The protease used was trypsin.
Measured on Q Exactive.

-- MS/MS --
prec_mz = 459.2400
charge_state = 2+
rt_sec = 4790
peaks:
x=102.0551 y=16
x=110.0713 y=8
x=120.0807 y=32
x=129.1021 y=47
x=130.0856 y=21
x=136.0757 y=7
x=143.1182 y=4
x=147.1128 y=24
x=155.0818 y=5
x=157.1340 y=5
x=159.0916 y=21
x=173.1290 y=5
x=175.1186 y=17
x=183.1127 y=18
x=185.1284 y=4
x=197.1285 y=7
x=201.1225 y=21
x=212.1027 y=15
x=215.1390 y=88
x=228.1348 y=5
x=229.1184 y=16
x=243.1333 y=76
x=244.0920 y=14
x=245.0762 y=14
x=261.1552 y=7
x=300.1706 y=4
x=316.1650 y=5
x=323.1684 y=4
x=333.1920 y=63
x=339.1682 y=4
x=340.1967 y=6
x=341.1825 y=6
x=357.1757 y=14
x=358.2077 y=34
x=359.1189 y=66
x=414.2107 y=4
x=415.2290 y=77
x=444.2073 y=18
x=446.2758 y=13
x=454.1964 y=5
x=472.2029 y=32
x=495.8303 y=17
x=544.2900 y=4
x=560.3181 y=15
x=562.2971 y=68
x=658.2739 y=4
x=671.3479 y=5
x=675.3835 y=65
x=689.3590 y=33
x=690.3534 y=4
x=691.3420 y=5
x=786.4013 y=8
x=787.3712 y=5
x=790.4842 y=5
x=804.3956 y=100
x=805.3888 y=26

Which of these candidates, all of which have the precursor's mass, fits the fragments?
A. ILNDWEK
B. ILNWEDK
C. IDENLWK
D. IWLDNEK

Choice C, IDENLWK. The counts of b and y ions that match are 2 for A, 2 for B, 8 for C and 3 for D.

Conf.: near certain, 99%
Peak annotations:
- 102.0551: immonium E
- 129.1021: y1-H2O
- 130.0856: y1-NH3
- 147.1128: y1
- 159.0916: immonium W
- 201.1225: a2
- 229.1184: b2
- 316.1650: y2-NH3
- 333.1920: y2
- 339.1682: internal ENL-H2O
- 357.1757: internal ENL
- 359.1189: internal DEN
- 414.2107: internal NLW
- 444.2073: a4
- 446.2758: y3
- 454.1964: b4-H2O
- 472.2029: b4
- 560.3181: y4
- 671.3479: y5-H2O
- 689.3590: y5
- 804.3956: y6
Likely co-fragmented peptide: LEIFGPNK (2+, m/z 459.26): b2 243.1333, y2 261.1552, y3 358.2077, y4 415.2290, y5 562.2971, y6 675.3835